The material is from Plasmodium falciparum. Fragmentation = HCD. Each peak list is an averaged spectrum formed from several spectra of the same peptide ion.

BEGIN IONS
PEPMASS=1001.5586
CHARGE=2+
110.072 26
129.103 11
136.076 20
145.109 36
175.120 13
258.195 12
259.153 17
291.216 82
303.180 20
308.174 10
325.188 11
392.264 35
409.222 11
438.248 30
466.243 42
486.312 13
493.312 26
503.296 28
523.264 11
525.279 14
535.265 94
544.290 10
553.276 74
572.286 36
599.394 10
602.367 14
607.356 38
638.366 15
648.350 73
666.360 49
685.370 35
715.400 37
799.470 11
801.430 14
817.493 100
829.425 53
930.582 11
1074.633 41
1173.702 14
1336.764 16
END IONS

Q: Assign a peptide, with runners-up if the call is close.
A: (+144.10)-GTYSIYVGSLPINTTK(+144.10)
Estimated probability: 99%

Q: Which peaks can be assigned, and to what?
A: 136.076 is imm. Y | 145.109 is intact tag | 291.216 is y1 | 303.180 is b2 | 325.188 is internal PIN | 392.264 is y2 | 438.248 is a3 | 466.243 is b3 | 493.312 is y3 | 525.279 is a4 | 535.265 is b4-H2O | 553.276 is b4 | 607.356 is y4 | 638.366 is a5 | 648.350 is b5-H2O | 666.360 is b5 | 801.430 is a6 | 817.493 is y6 | 829.425 is b6 | 930.582 is y7 | 1074.633 is y9 | 1173.702 is y10 | 1336.764 is y11

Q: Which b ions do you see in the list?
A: b2, b3, b4, b5 and b6.

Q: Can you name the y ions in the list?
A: y1, y2, y3, y4, y6, y7, y9, y10 and y11.